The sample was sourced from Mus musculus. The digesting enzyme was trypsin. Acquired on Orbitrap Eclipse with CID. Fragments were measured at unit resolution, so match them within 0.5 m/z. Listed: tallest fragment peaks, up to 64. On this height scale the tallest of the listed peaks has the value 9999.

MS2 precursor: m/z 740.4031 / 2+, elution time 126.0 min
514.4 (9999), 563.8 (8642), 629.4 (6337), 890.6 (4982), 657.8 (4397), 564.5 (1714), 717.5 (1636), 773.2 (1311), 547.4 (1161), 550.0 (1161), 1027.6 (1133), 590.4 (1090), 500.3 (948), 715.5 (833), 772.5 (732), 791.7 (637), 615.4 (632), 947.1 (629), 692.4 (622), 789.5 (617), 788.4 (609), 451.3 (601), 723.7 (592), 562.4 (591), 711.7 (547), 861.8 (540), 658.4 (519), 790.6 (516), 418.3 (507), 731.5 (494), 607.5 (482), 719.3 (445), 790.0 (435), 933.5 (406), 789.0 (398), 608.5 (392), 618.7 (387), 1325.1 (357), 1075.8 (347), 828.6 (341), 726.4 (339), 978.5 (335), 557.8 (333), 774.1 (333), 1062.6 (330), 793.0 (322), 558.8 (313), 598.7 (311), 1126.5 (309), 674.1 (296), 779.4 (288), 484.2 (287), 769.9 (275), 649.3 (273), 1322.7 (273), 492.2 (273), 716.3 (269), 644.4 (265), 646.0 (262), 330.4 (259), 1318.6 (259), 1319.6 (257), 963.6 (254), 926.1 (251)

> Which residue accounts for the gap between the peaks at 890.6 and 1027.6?
Peak-to-peak difference 137.0; matches histidine (H), residue mass 137.1.

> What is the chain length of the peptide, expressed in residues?
Its length is 10 residues.

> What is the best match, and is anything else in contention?
[+304.2071]-IEPVFHVMGF
Confidence: 99%

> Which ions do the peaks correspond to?
590.4 y5; 933.5 y8 +PVF; 1062.6 y9 +E; 418.3 b1 +[+304.2071]-I; 547.4 b2 +E; 644.4 b3 +P; 890.6 b5 +VF; 1027.6 b6 +H; 514.4 b6^2+; 563.8 b7^2+ +V; 629.4 b8^2+ +M; 657.8 b9^2+ +G; 715.5 a4

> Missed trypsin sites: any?
None.

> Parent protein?
BOS complex subunit NOMO1 (Nomo1, Q6GQT9), residues 312 to 321.

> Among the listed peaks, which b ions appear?
b1, b2, b3, b5, b6, b7, b8 and b9.